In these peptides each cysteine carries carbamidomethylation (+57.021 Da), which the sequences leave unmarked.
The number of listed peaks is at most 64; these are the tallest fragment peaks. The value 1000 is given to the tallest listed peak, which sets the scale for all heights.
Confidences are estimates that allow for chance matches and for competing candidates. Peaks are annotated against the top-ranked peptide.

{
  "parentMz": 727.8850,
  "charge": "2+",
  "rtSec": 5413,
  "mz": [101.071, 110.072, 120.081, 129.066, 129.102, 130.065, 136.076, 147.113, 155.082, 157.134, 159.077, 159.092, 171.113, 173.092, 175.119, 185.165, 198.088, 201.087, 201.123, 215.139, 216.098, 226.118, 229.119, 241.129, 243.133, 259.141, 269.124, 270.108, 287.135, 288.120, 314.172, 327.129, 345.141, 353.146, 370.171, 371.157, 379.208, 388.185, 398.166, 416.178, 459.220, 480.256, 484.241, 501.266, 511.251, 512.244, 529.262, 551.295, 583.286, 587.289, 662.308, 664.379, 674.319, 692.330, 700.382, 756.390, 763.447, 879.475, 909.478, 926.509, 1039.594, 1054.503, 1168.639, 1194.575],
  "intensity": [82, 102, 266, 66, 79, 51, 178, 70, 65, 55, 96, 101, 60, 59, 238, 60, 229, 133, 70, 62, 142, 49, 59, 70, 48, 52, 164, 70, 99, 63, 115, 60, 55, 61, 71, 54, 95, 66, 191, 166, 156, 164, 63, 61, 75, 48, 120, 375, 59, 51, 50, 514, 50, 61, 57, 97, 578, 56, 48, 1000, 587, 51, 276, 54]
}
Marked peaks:
m/z 175.119: y1 +R
m/z 379.208: y3 +GF
m/z 480.256: y4 +T
m/z 551.295: y5 +A
m/z 664.379: y6 +L
m/z 763.447: y7 +V
m/z 926.509: y8 +Y
m/z 1039.594: y9 +L
m/z 1168.639: y10 +E
m/z 129.066: b2 +AG
m/z 216.098: b3 +S
m/z 287.135: b4 +A
m/z 416.178: b5 +E
m/z 529.262: b6 +L
m/z 692.330: b7 +Y
m/z 909.478: y8-NH3
m/z 198.088: b3-H2O
m/z 269.124: b4-H2O
m/z 398.166: b5-H2O
m/z 511.251: b6-H2O
m/z 674.319: b7-H2O
m/z 101.071: a2
m/z 259.141: a4
m/z 388.185: a5
m/z 501.266: a6
m/z 155.082: internal-AT-H2O
m/z 159.077: internal-SA
m/z 173.092: internal-AT
m/z 201.087: internal-AE
m/z 215.139: internal-EL-CO
m/z 243.133: internal-EL
m/z 270.108: internal-SAE-H2O
m/z 288.120: internal-SAE
m/z 314.172: internal-AEL
m/z 345.141: internal-GSAE
m/z 120.081: imm F
m/z 136.076: imm Y
Ranking:
1) AGSAELYVLATGFR (confidence 99%)
Mods: none; Chemical formula: C66H103N17O20; Theoretical neutral mass: 1453.7565 Da; Precursor mass error: -0.7 ppm; Share of listed intensity explained: 79%; Backbone bonds with an ion: 11 of 13; From protein: Ribosomal RNA large subunit methyltransferase E (rlmE, A0ABX6EI63); Neutral mass: 1453.755 Da

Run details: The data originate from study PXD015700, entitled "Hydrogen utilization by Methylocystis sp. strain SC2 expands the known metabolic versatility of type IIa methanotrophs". The sample derives from Methylocystis hydrogenophila. Digestion was done with trypsin. Source instrument: Q Exactive.